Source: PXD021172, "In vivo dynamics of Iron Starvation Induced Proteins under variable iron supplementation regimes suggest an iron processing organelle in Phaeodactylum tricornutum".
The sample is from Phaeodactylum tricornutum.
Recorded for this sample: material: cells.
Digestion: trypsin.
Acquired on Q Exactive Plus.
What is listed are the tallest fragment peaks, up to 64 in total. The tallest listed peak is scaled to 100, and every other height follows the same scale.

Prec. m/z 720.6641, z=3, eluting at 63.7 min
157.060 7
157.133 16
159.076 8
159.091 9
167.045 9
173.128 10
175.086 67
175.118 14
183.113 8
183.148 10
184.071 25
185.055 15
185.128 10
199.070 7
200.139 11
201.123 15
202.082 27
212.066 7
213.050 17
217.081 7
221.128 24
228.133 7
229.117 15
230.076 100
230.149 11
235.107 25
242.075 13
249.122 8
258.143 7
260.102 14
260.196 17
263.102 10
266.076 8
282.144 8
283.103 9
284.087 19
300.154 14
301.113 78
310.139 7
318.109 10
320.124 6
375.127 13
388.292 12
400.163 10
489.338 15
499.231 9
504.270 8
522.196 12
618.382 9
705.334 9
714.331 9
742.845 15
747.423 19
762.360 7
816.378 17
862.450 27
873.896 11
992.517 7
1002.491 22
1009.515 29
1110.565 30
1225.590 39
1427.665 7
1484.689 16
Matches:
1. NDAIDFGW[Oxidation]DTFDEETKLK, 0.90
Mods: oxidation on W8
Molecular formula: C96H138N22O35
Error: +0.5 ppm
Backbone bonds with an ion: 15 of 17
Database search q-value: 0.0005
Source protein: Uncharacterized protein (PTTT1_LOCUS15334, A0A8J9T9Z0)
Residues: 106-123
Assignments: y2 = 260.196, y3 = 388.292, y4 = 489.338, y5 = 618.382, y6 = 747.423, y7 = 862.450, y8 = 1009.515, y9 = 1110.565, y10 = 1225.590, y11 = 1427.665, y11++ = 714.331, y12 = 1484.689, y12++ = 742.845, y13++ = 816.378, y14++ = 873.896, b2 = 230.076, b3 = 301.113, y11-H2O++ = 705.334, b2-H2O = 212.066, b2-NH3 = 213.050, b3-H2O = 283.103, b3-NH3 = 284.087, a2 = 202.082, internal AI-CO = 157.133, internal AI = 185.128, internal DT-H2O = 199.070, internal ID-CO = 201.123, internal DT = 217.081, internal TF-CO = 221.128, internal ID = 229.117, internal TK = 230.149, internal DF-CO = 235.107, internal TF = 249.122, internal GW[Oxidation] = 260.102, internal DF = 263.102, internal DAI = 300.154, internal W[Oxidation]D = 318.109, internal DFG = 320.124, internal GW[Oxidation]D = 375.127, internal DFGW[Oxidation] = 522.196, imm(W) = 159.091